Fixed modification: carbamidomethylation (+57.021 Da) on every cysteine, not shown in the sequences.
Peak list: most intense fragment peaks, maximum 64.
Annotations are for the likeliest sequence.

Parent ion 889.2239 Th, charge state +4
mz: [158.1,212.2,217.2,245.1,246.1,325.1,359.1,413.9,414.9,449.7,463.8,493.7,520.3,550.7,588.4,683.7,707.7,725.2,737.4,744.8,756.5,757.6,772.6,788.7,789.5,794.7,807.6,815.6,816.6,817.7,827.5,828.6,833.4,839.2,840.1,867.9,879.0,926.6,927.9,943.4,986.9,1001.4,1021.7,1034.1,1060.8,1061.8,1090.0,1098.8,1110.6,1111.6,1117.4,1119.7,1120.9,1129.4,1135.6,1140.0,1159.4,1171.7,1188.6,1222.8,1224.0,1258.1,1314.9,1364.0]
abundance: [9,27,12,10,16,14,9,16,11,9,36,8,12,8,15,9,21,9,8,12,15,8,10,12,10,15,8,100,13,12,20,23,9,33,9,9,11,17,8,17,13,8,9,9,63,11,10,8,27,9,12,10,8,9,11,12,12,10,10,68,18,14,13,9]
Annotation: y21³⁺ 815.6 | y21²⁺ 1222.8 | y18²⁺ 1060.8 | b9²⁺ 463.8 | y22³⁺ 839.2 | b11 1110.6 | y18³⁺ 707.7 | b8 827.5 | b9 926.6 | y2 246.1 | b7 756.5 | y5 588.4 | y22²⁺ 1258.1 | y23²⁺ 1314.9 | y31³⁺ 1140.0 | y19²⁺ 1117.4 | b10²⁺ 520.3 | b22²⁺ 1188.6 | b10-H2O 1021.7 | y1-NH3 158.1 | b11 13C 1111.6 | b7 13C 757.6
Ranked matches:
1. HGFTSLLAVIAPNLPCKPNTLMFN(deam)KVTINDAR	50%
2. HGFTSLLAVIAPNLPCKPN(deam)TLMFNKVTINDAR	20%
3. HGFTSLLAVIAPNLPCKPNTLMFNKVTIN(deam)DAR	10%
Precursor neutral mass: 3552.866 Da

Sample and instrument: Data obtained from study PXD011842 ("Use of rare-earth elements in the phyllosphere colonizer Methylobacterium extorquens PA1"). The sample was taken from Methylorubrum extorquens PA1. Recorded for this sample: strain: PA1; material: bacterial cells. Digestion was done with trypsin. Run on Orbitrap Fusion, fragmented with HCD. Low-resolution MS/MS; allow 0.5 m/z on fragment masses.